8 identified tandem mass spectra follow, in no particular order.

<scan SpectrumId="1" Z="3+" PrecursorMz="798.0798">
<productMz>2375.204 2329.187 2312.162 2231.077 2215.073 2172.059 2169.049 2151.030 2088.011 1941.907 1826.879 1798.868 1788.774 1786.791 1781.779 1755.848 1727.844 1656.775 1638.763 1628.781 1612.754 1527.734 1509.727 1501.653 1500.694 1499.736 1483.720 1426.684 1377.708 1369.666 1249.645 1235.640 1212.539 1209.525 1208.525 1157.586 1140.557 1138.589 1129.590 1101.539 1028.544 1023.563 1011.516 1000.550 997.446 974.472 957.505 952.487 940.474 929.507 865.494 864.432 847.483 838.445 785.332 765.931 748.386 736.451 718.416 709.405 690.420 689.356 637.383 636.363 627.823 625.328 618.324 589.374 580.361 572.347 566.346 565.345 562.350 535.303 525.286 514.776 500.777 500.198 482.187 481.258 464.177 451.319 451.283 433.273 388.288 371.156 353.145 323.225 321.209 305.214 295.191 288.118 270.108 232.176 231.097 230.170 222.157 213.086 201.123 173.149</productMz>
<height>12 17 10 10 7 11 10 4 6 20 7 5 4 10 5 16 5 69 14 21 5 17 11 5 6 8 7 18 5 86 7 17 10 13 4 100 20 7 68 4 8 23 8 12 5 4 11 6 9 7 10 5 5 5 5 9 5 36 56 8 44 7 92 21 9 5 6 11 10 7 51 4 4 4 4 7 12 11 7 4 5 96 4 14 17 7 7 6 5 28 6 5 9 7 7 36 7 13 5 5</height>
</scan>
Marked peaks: 451.319 (y1 +K(tmtpro)), 566.346 (y2 +D), 637.383 (y3 +A), 736.451 (y4 +V), 865.494 (y5 +E), 1023.563 (y7 +GT), 1138.589 (y8 +D), 1235.640 (y9 +P), 618.324 (y9++), 433.273 (b1 +(tmtpro)-Q), 589.374 (b2 +R), 295.191 (b2++), 718.416 (b3 +E), 957.505 (b5 +E(-h2o)Q), 1028.544 (b6 +A), 514.776 (b6++), 1157.586 (b7 +E), 627.823 (b8++ +P), 1369.666 (b9 +D), 1426.684 (b10 +G), 1527.734 (b11 +T), 1656.775 (b12 +E), 1755.848 (b13 +V), 1826.879 (b14 +A), 1941.907 (b15 +D), 847.483 (y5-H2O), 572.347 (b2-NH3), 940.474 (b5-NH3), 1011.516 (b6-NH3), 1140.557 (b7-NH3), 1509.727 (b11-H2O), 1638.763 (b12-H2O), 690.420 (a3), 929.507 (a5), 1000.550 (a6), 1129.590 (a7), 1499.736 (a11), 1628.781 (a12), 1727.844 (a13), 213.086 (internal-PD), 231.097 (internal-TE), 270.108 (internal-PDG), 288.118 (internal-GTE), 371.156 (internal-PDGT), 500.198 (internal-PDGTE), 305.214 (cleaved tag)
Peptide call: (tmtpro)-QREE(-h2o)QAEPDGTEVADK(tmtpro)
Confidence: probable

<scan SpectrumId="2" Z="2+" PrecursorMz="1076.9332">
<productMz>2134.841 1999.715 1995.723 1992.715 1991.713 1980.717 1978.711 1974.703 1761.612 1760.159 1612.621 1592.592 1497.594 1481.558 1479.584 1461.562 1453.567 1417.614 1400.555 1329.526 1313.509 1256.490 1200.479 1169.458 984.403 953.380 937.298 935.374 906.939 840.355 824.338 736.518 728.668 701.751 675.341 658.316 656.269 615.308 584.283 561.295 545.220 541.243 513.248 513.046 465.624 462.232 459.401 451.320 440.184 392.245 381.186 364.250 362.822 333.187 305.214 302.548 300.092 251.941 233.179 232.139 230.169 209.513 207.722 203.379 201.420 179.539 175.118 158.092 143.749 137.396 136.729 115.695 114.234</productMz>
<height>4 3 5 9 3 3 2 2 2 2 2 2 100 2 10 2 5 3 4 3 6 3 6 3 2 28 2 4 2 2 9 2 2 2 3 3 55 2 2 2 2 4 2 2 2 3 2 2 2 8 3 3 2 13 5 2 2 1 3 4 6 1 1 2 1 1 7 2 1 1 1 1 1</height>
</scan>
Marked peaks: 175.118 (y1 +R), 232.139 (y2 +G), 333.187 (y3 +T), 462.232 (y4 +E), 561.295 (y5 +V), 675.341 (y6 +N), 824.338 (y7 +C[+45.9877]), 953.380 (y8 +E), 1169.458 (y10 +TD), 1256.490 (y11 +S), 1313.509 (y12 +G), 1400.555 (y13 +S), 1497.594 (y14 +P), 1612.621 (y15 +D), 1761.612 (y16 +C[+45.9877]), 392.245 (b1 +[+304.2071]-S), 541.243 (b2 +C[+45.9877]), 656.269 (b3 +D), 840.355 (b5 +PS), 984.403 (b7 +GS), 1200.479 (b9 +TD), 1329.526 (b10 +E), 158.092 (y1-NH3), 658.316 (y6-NH3), 935.374 (y8-H2O), 1479.584 (y14-H2O), 364.250 (a1), 513.248 (a2), 545.220 (internal-PSGSTD), 305.214 (cleaved tag)
Peptide call: [+304.2071]-SC[+45.9877]DPSGSTDEC[+45.9877]NVETGR
Confidence: probable

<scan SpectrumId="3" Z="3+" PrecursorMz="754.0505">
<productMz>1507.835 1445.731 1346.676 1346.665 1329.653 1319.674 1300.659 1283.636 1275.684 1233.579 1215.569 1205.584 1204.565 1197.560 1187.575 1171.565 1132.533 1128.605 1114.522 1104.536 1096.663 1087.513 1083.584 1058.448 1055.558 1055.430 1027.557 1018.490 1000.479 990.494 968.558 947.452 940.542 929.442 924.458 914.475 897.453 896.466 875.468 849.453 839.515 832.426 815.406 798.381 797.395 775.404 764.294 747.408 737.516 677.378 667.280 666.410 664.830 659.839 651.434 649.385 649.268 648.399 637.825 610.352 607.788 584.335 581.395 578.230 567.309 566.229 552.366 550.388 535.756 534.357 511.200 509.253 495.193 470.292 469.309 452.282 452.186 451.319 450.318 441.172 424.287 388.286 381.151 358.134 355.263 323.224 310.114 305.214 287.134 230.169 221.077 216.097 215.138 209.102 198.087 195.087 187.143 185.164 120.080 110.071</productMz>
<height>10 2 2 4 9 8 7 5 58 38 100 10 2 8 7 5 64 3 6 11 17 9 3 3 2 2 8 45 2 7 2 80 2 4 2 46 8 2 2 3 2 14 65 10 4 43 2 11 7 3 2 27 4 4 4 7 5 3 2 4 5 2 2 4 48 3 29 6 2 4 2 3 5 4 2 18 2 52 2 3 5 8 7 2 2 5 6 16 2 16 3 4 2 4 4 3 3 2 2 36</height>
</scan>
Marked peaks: 451.319 (y1 +K[+304.2071]), 552.366 (y2 +T), 666.410 (y3 +N), 815.406 (y4 +C[+45.9877]), 914.475 (y5 +V), 1027.557 (y6 +I), 1128.605 (y7 +T), 452.282 (b1 +[+304.2071]-F), 567.309 (b2 +N[+0.9840]), 775.404 (b4 +AH), 832.426 (b5 +G), 947.452 (b6 +D), 1018.490 (b7 +A), 1132.533 (b8 +N), 1233.579 (b9 +T), 1346.665 (b10 +I), 1445.731 (b11 +V), 534.357 (y2-H2O), 648.399 (y3-H2O), 649.385 (y3-NH3), 797.395 (y4-H2O), 798.381 (y4-NH3), 896.466 (y5-H2O), 897.453 (y5-NH3), 929.442 (b6-H2O), 1000.479 (b7-H2O), 1114.522 (b8-H2O), 1215.569 (b9-H2O), 664.830 (b10-H2O++), 424.287 (a1), 610.352 (a3), 747.408 (a4), 990.494 (a7), 1104.536 (a8), 1205.584 (a9), 187.143 (internal-TI-CO), 195.087 (internal-HG), 198.087 (internal-NT-H2O), 209.102 (internal-AH), 215.138 (internal-TI), 216.097 (internal-NT), 287.134 (internal-ANT), 310.114 (internal-HGD), 358.134 (internal-GDAN), 381.151 (internal-N[+0.9840]AHG), 110.071 (imm. H), 120.080 (imm. F), 305.214 (cleaved tag)
Peptide call: [+304.2071]-FN[+0.9840]AHGDANTIVC[+45.9877]NTK[+304.2071]
Confidence: probable

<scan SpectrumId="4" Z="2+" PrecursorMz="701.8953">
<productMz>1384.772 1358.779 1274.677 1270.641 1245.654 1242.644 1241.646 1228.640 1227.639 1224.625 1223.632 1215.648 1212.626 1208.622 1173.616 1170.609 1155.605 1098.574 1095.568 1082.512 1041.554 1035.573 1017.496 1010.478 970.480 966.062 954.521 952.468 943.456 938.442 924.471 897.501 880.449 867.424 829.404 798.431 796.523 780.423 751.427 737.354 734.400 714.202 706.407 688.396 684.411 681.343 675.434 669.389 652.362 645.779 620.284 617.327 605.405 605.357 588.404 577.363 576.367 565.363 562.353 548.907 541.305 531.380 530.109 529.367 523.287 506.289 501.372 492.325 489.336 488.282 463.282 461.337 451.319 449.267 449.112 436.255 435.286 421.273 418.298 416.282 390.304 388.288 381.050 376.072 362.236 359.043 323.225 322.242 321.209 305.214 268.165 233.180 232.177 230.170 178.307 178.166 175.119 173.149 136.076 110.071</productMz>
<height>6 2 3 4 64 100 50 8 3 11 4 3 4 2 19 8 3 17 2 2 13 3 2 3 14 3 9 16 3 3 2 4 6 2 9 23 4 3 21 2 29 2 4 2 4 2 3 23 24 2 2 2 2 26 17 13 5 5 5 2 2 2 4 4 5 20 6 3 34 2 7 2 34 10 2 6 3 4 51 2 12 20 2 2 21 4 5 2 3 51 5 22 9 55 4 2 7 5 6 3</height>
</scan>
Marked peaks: 451.319 (y1 +K(tmtpro)), 669.389 (y2 +W(diox)), 798.431 (y3 +E), 897.501 (y4 +V), 954.521 (y5 +G), 1041.554 (y6 +S), 362.236 (b1 +(tmtpro)-G), 449.267 (b2 +S), 506.289 (b3 +G), 605.357 (b4 +V), 734.400 (b5 +E), 952.468 (b6 +W(diox)), 652.362 (y2-NH3), 780.423 (y3-H2O), 488.282 (b3-H2O), 421.273 (a2), 577.363 (a4), 706.407 (a5), 924.471 (a6), 305.214 (cleaved tag)
Peptide call: (tmtpro)-GSGVEW(diox)K(tmtpro)
Confidence: probable

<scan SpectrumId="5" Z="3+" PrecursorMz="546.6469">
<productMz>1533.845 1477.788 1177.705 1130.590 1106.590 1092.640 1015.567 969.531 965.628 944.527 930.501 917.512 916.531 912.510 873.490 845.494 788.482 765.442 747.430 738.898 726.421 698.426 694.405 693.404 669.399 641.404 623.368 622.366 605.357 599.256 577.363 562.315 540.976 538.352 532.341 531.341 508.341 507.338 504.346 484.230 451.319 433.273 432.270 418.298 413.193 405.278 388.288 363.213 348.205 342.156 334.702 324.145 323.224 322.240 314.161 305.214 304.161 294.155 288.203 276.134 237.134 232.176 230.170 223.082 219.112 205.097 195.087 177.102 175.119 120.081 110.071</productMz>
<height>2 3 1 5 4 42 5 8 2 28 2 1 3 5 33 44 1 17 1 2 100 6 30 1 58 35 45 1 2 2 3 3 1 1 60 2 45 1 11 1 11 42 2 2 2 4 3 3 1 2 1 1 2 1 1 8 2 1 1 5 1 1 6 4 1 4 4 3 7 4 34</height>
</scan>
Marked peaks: 451.319 (y1 +K(tmtpro)), 508.341 (y2 +G), 623.368 (y3 +N(deam)), 694.405 (y4 +A), 765.442 (y5 +A), 912.510 (y6 +F), 969.531 (y7 +G), 1106.590 (y8 +H), 433.273 (b1 +(tmtpro)-Q), 532.341 (b2 +V), 669.399 (b3 +H), 726.421 (b4 +G), 873.490 (b5 +F), 944.527 (b6 +A), 1015.567 (b7 +A), 1130.590 (b8 +N(deam)), 605.357 (y3-H2O), 405.278 (a1), 504.346 (a2), 641.404 (a3), 698.426 (a4), 845.494 (a5), 916.531 (a6), 540.976 (parent-NH3+++), 177.102 (internal-GF-CO), 195.087 (internal-HG), 205.097 (internal-GF), 219.112 (internal-FA), 237.134 (internal-VH), 276.134 (internal-GFA), 294.155 (internal-VHG), 342.156 (internal-HGF), 413.193 (internal-HGFA), 110.071 (imm. H), 120.081 (imm. F), 305.214 (cleaved tag)
Peptide call: (tmtpro)-QVHGFAAN(deam)GK(tmtpro)
Confidence: confident

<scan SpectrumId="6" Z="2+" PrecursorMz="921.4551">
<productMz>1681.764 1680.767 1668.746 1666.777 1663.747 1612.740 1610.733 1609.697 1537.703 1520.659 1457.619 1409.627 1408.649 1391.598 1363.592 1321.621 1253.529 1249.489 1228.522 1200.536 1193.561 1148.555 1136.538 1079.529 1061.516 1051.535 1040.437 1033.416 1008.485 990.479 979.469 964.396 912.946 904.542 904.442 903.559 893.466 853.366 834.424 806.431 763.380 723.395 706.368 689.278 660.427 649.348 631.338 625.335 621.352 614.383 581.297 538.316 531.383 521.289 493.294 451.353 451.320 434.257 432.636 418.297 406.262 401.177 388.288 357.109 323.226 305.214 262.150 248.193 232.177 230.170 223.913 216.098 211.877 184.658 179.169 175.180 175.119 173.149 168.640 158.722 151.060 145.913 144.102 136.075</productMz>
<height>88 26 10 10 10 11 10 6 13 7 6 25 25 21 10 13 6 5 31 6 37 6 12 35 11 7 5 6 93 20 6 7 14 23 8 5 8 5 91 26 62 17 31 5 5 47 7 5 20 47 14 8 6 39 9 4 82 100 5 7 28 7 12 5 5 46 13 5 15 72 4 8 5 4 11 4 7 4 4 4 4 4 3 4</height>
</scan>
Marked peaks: 451.320 (y1 +K[+304.2071]), 614.383 (y2 +Y), 763.380 (y3 +C[+45.9877]), 1136.538 (y7), 1193.561 (y8 +G), 1321.621 (y9 +Q), 1408.649 (y10 +S), 434.257 (b1 +[+304.2071]-E), 521.289 (b2 +S), 649.348 (b3 +Q), 706.368 (b4 +G), 834.424 (b5 +Q), 1008.485 (b7 +SS), 1079.529 (b8 +A), 1228.522 (b9 +C[+45.9877]), 1391.598 (b10 +Y), 631.338 (b3-H2O), 990.479 (b7-H2O), 1061.516 (b8-H2O), 406.262 (a1), 493.294 (a2), 621.352 (a3), 806.431 (a5), 1051.535 (a8), 1200.536 (a9), 1363.592 (a10), 912.946 (parent-NH3++), 216.098 (internal-SQ), 401.177 (internal-SQGQ), 136.075 (imm. Y), 305.214 (cleaved tag)
Peptide call: [+304.2071]-ESQGQSSAC[+45.9877]YK[+304.2071]
Confidence: probable

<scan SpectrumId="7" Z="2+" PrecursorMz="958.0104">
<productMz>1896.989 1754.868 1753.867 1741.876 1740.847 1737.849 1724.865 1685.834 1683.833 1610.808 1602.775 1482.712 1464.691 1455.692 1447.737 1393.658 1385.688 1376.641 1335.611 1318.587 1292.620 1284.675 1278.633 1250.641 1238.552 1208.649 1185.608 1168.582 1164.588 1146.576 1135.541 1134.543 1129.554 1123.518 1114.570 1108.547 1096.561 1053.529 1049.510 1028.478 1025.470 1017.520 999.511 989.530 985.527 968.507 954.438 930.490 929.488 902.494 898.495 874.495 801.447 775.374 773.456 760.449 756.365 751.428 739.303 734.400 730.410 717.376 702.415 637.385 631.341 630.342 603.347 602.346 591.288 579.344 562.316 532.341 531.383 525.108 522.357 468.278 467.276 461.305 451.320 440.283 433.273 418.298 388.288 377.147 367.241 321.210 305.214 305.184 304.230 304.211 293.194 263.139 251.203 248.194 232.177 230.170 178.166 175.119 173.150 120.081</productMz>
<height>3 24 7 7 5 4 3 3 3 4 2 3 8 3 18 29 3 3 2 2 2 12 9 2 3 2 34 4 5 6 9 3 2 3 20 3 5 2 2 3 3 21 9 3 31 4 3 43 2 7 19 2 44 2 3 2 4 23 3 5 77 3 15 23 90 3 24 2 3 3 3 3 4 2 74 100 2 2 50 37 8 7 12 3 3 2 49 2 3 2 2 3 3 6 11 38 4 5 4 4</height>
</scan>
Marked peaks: 451.320 (y1 +K(tmtpro)), 522.357 (y2 +A), 637.385 (y3 +D), 751.428 (y4 +N), 898.495 (y5 +F), 985.527 (y6 +S), 1114.570 (y7 +E), 1185.608 (y8 +A), 1284.675 (y9 +V), 1447.737 (y10 +Y), 468.278 (b1 +(tmtpro)-Y), 631.341 (b2 +Y), 730.410 (b3 +V), 801.447 (b4 +A), 930.490 (b5 +E), 1017.520 (b6 +S), 1164.588 (b7 +F), 1278.633 (b8 +N), 1393.658 (b9 +D), 1464.691 (b10 +A), 734.400 (y4-NH3), 968.507 (y6-NH3), 1096.561 (y7-H2O), 1168.582 (y8-NH3), 999.511 (b6-H2O), 1146.576 (b7-H2O), 1376.641 (b9-NH3), 440.283 (a1), 603.347 (a2), 702.415 (a3), 773.456 (a4), 902.494 (a5), 989.530 (a6), 1250.641 (a8), 263.139 (internal-YV), 377.147 (internal-FND), 120.081 (imm. F), 305.214 (cleaved tag)
Peptide call: (tmtpro)-YYVAESFNDAK(tmtpro)
Confidence: confident

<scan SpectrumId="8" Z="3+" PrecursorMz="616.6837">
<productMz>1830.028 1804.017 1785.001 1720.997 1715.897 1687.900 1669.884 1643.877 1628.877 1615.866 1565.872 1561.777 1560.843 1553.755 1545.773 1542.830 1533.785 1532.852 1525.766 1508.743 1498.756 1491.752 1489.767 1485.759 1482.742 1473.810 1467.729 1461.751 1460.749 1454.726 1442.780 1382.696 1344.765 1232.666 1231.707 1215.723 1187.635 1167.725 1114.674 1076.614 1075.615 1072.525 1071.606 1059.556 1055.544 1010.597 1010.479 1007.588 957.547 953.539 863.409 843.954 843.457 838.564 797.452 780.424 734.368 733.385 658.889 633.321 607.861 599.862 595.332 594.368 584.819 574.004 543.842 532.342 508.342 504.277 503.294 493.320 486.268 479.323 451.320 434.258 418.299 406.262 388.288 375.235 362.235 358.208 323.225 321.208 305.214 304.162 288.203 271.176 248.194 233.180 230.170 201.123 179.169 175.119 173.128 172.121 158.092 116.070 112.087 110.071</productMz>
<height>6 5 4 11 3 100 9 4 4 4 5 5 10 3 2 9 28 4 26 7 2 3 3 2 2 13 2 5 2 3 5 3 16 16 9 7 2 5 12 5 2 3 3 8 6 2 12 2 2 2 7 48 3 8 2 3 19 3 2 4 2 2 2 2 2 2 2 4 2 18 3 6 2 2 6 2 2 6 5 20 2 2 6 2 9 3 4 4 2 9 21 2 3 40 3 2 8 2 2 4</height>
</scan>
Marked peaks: 175.119 (y1 +R), 288.203 (y2 +L), 375.235 (y3 +S), 504.277 (y4 +Q(deam)), 633.321 (y5 +E), 734.368 (y6 +T), 863.409 (y7 +E), 1010.479 (y8 +F), 1442.780 (y9 +K(tmtpro)), 406.262 (b1 +(tmtpro)-T), 838.564 (b2 +K(tmtpro)), 493.320 (b3++ +F), 1114.674 (b4 +E), 1215.723 (b5 +T), 1344.765 (b6 +E), 1473.810 (b7 +Q(deam)), 1560.843 (b8 +S), 158.092 (y1-NH3), 271.176 (y2-NH3), 358.208 (y3-NH3), 486.268 (y4-H2O), 1542.830 (b8-H2O), 1532.852 (a8), 112.087 (imm. R-NH3), 305.214 (cleaved tag)
Peptide call: (tmtpro)-TK(tmtpro)FETEQ(deam)SLR
Confidence: confident

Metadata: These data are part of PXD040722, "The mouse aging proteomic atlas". Sampled organism(s): Mus musculus. Peptides were produced with trypsin as the protease. The measurements were made on Orbitrap Fusion Lumos.